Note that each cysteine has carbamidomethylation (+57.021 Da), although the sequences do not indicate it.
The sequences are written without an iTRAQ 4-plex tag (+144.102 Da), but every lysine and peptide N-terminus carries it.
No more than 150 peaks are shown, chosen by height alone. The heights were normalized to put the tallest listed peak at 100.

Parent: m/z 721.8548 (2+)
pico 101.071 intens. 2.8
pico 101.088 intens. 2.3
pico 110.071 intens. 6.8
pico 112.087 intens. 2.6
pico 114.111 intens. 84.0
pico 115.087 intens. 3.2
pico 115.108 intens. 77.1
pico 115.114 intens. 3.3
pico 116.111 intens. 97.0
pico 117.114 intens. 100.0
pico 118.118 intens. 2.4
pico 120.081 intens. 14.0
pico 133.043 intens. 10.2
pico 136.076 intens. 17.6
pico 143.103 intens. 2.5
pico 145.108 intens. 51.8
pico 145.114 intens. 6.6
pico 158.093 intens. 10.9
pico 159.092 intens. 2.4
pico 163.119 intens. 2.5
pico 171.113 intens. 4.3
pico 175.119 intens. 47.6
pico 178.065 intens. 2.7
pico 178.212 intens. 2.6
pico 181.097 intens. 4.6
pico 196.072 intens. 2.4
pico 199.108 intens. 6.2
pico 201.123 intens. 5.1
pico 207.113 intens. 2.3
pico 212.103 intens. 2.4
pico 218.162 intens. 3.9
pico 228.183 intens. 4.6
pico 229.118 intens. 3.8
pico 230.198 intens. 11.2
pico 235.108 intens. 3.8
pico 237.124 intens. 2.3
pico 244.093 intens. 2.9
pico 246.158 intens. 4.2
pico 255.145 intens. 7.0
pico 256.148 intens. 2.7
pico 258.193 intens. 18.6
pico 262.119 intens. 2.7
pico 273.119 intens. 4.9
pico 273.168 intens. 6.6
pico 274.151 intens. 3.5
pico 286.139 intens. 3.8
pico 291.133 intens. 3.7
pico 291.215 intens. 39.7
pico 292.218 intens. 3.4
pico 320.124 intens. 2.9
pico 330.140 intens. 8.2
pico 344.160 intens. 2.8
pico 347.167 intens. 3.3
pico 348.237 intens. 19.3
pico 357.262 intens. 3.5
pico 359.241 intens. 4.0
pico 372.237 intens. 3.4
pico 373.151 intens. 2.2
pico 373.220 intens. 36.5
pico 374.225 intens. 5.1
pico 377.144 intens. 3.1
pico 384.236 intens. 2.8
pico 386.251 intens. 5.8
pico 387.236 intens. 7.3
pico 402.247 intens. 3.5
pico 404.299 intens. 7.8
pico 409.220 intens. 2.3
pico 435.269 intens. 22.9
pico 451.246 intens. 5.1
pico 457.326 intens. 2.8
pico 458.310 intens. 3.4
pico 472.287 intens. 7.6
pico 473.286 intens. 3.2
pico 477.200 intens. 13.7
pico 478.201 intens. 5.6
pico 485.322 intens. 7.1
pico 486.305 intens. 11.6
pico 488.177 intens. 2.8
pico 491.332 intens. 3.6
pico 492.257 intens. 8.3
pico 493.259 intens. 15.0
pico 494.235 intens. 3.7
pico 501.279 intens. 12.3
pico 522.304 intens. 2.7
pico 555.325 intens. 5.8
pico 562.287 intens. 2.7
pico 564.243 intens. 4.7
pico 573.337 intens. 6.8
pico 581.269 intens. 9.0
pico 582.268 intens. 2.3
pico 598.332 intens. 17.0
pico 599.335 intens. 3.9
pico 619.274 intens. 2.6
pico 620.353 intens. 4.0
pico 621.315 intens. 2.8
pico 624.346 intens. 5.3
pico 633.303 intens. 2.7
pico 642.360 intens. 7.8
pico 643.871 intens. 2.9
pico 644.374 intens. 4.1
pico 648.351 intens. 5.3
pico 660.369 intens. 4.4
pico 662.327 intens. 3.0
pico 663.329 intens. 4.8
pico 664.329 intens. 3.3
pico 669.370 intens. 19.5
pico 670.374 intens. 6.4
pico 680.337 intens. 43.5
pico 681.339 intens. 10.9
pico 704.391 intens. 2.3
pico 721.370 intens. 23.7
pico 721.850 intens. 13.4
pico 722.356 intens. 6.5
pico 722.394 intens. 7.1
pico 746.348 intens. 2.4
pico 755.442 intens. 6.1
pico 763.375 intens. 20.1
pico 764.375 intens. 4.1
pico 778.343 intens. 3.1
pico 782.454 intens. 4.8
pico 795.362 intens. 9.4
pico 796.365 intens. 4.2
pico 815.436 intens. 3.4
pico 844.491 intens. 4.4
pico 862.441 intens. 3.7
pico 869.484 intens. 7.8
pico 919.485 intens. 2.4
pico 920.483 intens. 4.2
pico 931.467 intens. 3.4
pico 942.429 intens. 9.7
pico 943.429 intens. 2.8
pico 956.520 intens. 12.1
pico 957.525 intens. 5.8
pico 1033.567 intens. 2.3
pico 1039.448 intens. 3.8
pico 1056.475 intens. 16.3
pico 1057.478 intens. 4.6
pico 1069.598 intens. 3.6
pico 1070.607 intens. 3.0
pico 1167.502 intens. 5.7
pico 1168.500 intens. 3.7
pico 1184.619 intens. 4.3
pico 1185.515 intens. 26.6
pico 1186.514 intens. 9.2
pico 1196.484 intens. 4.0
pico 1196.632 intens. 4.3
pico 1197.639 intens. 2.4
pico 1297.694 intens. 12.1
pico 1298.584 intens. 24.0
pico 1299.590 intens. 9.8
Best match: IENFDVSFGDR
How sure: near certain
Runners-up: none close
Modifications: only the fixed ones; Share of listed intensity explained: 55%; Bonds covered: 9 of 10; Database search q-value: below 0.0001; Protein: ATP-binding cassette sub-family F member 3 (Abcf3, Q8K268); Protein positions: 180-190; Neutral mass: 1441.695 Da
Fragment assignments:
112.087  imm(R-NH3)
114.111  tag reporter
115.108  tag reporter
115.114  tag reporter
116.111  tag reporter
117.114  tag reporter
118.118  tag reporter iso1
120.081  imm(F)
145.108  whole tag
158.093  y1-NH3
175.119  y1
230.198  a1
258.193  b1
273.119  y2-NH3
320.124  int. FGD
330.140  y3-NH3
347.167  y3
359.241  a2
377.144  int. NFD
387.236  b2
494.235  y4
501.279  b3
564.243  y5-NH3
581.269  y5
582.268  y5 iso1
620.353  a4
648.351  b4
662.327  y6-H2O
680.337  y6
681.339  y6 iso1
721.850  precursor(2+)
722.356  precursor(2+) iso1
746.348  b5-NH3
763.375  b5
764.375  b5 iso1
778.343  y7-NH3
795.362  y7
796.365  y7 iso1
862.441  b6
931.467  b7-H2O
942.429  y8
943.429  y8 iso1
1039.448  y9-NH3
1056.475  y9
1057.478  y9 iso1
1167.502  y10-H2O
1168.500  y10-H2O iso1
1185.515  y10
1186.514  y10 iso1

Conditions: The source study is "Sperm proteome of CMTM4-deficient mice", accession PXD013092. Species sampled: Mus musculus. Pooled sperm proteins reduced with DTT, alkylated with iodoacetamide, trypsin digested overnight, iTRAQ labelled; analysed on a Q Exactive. Experimental condition: material: sperm; itraq mix: Cmtm4 knockout and wild type. For digestion, trypsin was used. Instrument | Q Exactive.